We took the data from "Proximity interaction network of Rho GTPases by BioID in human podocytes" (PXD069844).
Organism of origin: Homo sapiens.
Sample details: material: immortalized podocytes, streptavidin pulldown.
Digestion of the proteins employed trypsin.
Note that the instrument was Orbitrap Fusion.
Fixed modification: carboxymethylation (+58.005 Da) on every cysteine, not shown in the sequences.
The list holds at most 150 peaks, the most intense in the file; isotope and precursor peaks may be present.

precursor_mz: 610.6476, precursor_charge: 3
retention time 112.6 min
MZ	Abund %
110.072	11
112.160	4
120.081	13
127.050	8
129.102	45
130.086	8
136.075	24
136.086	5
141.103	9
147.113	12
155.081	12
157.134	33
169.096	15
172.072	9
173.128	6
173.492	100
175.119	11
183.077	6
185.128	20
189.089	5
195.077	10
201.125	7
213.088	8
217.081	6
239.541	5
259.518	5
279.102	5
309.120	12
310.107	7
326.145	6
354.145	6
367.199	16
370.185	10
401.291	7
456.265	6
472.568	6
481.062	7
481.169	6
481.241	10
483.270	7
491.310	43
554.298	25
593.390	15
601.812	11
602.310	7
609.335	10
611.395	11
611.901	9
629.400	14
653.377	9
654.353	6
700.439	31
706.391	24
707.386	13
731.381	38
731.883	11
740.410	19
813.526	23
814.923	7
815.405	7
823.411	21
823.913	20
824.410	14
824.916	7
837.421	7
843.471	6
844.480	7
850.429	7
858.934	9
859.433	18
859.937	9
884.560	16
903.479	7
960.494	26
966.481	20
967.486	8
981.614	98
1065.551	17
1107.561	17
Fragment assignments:
mz,ion
147.11,y1
367.20,y3
837.42,y7
966.48,y8
1065.55,y9
601.81,y10^2
823.41,y14^2
858.93,y15^2
185.13,b2
129.10,y1-H2O
130.09,y1-NH3
850.43,y15-NH3^2
157.13,a2
110.07,imm(H)
136.08,imm(Y)
602.31,y10^2 M+1
823.91,y14^2 M+1
824.41,y14^2 M+2
824.92,y14^2 M+3
859.43,y15^2 M+1
859.94,y15^2 M+2
967.49,y8 M+1
Possible sequences:
* LASELNHVQ(deam)EVLEGYK (strong)
Mods: deamidation on Q9
Molecular formula: C81H128N20O28
Intensity explained: 29%
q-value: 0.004
Neutral mass: 1828.921 Da